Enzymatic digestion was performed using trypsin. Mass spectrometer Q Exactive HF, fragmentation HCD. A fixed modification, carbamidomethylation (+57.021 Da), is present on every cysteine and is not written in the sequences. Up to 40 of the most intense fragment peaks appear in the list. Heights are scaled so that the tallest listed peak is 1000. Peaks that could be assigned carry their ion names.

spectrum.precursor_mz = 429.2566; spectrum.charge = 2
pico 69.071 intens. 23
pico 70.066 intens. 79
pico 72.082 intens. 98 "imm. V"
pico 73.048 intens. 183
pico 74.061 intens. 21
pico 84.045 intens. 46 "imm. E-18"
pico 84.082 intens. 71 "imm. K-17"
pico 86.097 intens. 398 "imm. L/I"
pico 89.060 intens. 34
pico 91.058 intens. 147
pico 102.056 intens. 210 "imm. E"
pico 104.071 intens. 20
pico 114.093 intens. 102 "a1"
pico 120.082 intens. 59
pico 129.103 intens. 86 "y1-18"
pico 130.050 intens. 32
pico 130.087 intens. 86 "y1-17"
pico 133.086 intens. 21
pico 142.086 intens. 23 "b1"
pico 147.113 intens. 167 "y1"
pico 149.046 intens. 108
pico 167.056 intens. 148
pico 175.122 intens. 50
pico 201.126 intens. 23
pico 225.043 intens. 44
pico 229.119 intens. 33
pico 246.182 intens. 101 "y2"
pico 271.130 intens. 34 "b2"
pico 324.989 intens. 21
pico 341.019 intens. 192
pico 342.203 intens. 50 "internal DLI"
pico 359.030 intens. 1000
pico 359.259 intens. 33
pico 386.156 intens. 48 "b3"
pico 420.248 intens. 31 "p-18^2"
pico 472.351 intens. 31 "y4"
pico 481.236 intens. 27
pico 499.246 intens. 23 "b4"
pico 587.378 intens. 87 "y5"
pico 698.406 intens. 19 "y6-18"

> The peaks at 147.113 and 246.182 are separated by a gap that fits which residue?
That is a gap of 99.069, so it matches valine (V) (residue mass 99.068).

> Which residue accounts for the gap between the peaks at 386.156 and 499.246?
The gap amounts to 113.090; the matching residue is leucine or isoleucine (L/I) at residue mass 113.084.

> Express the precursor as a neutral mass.
(m/z − 1.00728) × 2 = 856.499 Da.

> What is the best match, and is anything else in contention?
[+27.9949]-LEDLIVK
Probability correct: 0.90

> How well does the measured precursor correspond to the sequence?
m/z calculated: 429.2526. Resulting error: +9.4 ppm.

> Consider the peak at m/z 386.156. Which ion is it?
The peak at m/z 386.156 comes from b3, that is, the first 3 residues (LED), charge 1+.